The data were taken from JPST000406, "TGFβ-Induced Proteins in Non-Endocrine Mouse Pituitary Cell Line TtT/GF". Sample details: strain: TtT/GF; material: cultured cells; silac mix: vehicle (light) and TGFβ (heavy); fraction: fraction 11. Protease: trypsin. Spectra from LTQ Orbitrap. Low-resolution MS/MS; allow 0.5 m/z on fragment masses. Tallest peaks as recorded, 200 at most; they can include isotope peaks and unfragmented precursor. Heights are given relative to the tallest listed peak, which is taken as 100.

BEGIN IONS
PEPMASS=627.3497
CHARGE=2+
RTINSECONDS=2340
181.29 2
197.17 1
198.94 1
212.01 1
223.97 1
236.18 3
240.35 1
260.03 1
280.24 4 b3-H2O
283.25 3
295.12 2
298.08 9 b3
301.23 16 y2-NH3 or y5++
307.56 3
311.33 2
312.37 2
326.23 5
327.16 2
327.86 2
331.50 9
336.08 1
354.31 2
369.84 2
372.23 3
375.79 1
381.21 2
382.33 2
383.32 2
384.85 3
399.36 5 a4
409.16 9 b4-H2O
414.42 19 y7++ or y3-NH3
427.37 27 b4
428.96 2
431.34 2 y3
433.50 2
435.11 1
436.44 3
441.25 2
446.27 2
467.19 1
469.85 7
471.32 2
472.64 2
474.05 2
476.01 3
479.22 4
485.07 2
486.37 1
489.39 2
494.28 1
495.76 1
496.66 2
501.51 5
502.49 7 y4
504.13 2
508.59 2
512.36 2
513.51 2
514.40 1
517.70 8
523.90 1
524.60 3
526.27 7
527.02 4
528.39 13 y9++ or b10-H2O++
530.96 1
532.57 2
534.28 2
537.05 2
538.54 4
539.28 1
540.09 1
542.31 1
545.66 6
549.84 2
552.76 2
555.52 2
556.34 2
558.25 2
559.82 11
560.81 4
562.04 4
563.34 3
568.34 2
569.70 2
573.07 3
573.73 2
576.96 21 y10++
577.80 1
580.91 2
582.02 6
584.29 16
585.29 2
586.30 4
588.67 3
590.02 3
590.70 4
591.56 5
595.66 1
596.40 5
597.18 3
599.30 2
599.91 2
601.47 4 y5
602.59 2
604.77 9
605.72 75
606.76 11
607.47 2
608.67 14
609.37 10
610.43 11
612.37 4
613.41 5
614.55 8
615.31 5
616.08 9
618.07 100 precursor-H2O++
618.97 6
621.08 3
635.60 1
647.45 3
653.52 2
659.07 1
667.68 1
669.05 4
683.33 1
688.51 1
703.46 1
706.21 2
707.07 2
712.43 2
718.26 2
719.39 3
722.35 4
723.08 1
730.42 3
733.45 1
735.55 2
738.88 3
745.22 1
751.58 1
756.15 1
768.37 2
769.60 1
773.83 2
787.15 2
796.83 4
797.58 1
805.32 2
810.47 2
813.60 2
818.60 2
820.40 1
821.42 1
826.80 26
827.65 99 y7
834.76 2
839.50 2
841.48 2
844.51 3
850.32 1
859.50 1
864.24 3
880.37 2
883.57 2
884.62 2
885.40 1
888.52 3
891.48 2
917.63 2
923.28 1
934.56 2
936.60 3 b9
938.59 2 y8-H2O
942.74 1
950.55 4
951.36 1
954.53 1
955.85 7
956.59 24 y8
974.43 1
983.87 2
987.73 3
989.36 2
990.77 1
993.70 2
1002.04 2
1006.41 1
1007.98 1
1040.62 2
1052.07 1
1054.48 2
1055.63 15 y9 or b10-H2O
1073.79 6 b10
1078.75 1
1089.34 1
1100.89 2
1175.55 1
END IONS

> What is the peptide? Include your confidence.
#1 TPVEPEVAIHR[Label:13C(6)] - 0.99

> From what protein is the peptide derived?
Small ribosomal subunit protein uS10 (Rps20, P60867), residues 9 to 19.

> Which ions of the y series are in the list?
y3, y4, y5, y7, y8 and y10.

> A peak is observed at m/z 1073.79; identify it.
m/z 1073.79 is b10: the first 10 residues (TPVEPEVAIH), charge 1+.